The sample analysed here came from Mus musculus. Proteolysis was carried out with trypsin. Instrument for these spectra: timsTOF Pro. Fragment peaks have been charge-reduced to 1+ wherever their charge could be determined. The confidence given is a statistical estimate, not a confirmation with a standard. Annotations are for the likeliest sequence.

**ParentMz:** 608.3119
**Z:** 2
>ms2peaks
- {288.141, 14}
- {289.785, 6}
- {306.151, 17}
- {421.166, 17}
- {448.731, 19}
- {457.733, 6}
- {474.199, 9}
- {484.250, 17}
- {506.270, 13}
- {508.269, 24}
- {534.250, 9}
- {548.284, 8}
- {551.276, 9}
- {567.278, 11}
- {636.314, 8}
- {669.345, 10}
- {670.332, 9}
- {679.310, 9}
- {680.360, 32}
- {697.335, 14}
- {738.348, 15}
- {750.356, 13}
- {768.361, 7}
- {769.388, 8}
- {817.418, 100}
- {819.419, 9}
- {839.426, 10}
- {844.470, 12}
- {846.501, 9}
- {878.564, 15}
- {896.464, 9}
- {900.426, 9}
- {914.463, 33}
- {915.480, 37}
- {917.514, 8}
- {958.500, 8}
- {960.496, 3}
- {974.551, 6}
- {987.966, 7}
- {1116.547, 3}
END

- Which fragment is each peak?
  * 817.418 = y7
* 914.463 = y8
* 680.360 = y6
* 448.731 = y8-18(2+)
* 484.250 = y9-18(2+)
* 567.278 = y5
* 896.464 = y8-18
* 457.733 = y8(2+)
* 1116.547 = y10

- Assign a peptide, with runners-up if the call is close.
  {"VMAPHLEGYAK": "99%"}

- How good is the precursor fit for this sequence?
  The deviation from the calculated m/z of 608.3132 is -2.1 ppm.

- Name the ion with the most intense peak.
  It is y7 at m/z 817.418: the last 7 residues (HLEGYAK), charge 1+.

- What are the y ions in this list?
  y5, y6, y7, y8 and y10.